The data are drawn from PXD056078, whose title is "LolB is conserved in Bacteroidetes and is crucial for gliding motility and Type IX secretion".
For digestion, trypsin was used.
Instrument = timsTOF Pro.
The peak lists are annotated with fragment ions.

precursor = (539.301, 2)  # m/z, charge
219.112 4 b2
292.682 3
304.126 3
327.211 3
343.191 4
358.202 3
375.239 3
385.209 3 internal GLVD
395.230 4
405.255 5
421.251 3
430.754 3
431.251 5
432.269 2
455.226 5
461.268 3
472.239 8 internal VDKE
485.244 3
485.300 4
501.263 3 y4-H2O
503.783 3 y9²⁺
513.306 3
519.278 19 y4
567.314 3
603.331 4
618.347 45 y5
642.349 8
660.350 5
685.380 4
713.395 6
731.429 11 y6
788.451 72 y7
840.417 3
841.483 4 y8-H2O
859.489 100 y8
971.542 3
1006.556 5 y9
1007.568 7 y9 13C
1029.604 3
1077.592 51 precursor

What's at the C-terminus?
Lysine (K)

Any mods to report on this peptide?
No, none.

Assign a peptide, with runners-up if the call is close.
AFAGLVDKEK, high, 99%

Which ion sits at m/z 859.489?
The ion observed at m/z 859.489 is y8. It represents the last 8 residues (AGLVDKEK), charge 1+.

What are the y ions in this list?
y4, y5, y6, y7, y8 and y9.